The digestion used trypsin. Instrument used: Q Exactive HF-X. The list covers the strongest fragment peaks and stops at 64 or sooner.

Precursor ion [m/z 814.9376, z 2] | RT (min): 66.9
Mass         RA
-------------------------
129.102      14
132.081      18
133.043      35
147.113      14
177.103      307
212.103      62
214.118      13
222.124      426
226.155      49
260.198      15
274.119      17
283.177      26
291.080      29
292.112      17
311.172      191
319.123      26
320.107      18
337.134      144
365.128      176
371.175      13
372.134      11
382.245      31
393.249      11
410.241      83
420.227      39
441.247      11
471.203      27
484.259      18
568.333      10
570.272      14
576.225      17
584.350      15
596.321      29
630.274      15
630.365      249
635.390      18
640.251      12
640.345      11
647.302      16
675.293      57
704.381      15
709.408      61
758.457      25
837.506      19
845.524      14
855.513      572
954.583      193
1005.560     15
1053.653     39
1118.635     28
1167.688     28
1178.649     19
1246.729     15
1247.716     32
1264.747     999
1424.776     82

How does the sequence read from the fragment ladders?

Precursor neutral mass is 1627.861 Da (m/z 814.9376, charge state 2+).

y series, C-terminal end first, starting from the mass of water plus a proton (19.018):
y1 147.113: +128.095 = K
y2 260.198: +113.085 = L/I
y3 420.227: +160.029 = C(+57.02)
y5 630.365: +210.138 = perhaps L/I + P (order unknown)
y6 758.457: +128.092 = K
y7 855.513: +97.056 = P
y8 954.583: +99.070 = V
y9 1053.653: +99.070 = V
y10 1167.688: +114.035 = N
y11 1264.747: +97.059 = P
y12 1424.776: +160.029 = C(+57.02)
Whole peptide (MH+) minus the last y ion: 204.09 = F with the terminal +57.02

Reading from the N-terminal end, the b series starts at a proton (1.007):
b(n) 365.128: +364.121 = a gap (residues unknown)
b(n) 576.225: +211.097 = perhaps N + P (order unknown)
b(n) 675.293: +99.068 = V

What the steps support is (cam)-FC(cam)PNVVPK[gap 210.138]C(cam)LK; they leave the rest open. L is written for L/I.

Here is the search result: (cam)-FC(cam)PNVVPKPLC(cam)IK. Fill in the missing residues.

- PL: calculated 210.137, observed 210.138
Its calculated mass is 1627.858 Da, and the precursor gives 1627.861.

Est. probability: 0.90
Explained peaks: {"147.113": "y1", "260.198": "y2", "420.227": "y3", "630.365": "y5", "758.457": "y6", "855.513": "y7", "954.583": "y8", "1053.653": "y9", "1167.688": "y10", "584.350": "y10(2+)", "1264.747": "y11", "1424.776": "y12", "365.128": "b2", "576.225": "b4", "675.293": "b5", "129.102": "y1-18", "1247.716": "y11-17", "704.381": "y12-17(2+)", "596.321": "b10-18(2+)", "177.103": "a1", "337.134": "a2", "647.302": "a5", "212.103": "internal-PN", "214.118": "internal-NV", "226.155": "internal-PK", "311.172": "internal-PNV", "371.175": "internal-PLC(cam)", "372.134": "internal-C(cam)PN", "410.241": "internal-PNVV", "471.203": "internal-C(cam)PNV", "484.259": "internal-PLC(cam)I", "635.390": "internal-PNVVPK", "709.408": "internal-PKPLC(cam)I", "133.043": "imm. C(cam)"}